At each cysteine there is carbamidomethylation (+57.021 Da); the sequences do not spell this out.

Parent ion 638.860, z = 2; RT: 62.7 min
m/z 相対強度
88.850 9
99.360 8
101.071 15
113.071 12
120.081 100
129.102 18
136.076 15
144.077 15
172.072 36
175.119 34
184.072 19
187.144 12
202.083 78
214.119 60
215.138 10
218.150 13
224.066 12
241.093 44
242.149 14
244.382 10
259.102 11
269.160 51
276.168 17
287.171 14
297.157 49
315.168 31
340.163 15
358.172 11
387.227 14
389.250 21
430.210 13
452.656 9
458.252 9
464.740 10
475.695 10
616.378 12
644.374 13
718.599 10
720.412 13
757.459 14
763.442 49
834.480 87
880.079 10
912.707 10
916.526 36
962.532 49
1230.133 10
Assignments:
  175.119 y1 +R
  276.168 y2 +T
  389.250 y3 +L
  616.378 y5 +NI
  763.442 y6 +F
  834.480 y7 +A
  962.532 y8 +Q
  202.083 b2 +(carb)-GT
  315.168 b3 +L
  184.072 b2-H2O
  297.157 b3-H2O
  287.171 a3
  187.144 internal-TL-CO
  215.138 internal-TL
  242.149 internal-LQ
  101.071 immonium Q
  120.081 immonium F
Match: (carb)-GTLQAFNILTR
Posterior probability: 90%
Mods: carbamylation on the N-terminus; Cleavages seen: 8 of 10; Source protein: [F-actin]-monooxygenase MICAL2 (MICAL2, O94851); Protein positions: 27-37; Observed mass: 1275.705 Da

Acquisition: Organism(s): Homo sapiens. Sample details: material: lung tissue; clinical group: lung squamous cell carcinoma tumor; method: label-free LC-MS/MS, Q Exactive, basic reversed-phase fractionation; fraction: bRPLC fraction 12. Cleaved with trypsin. Fragmentation by HCD.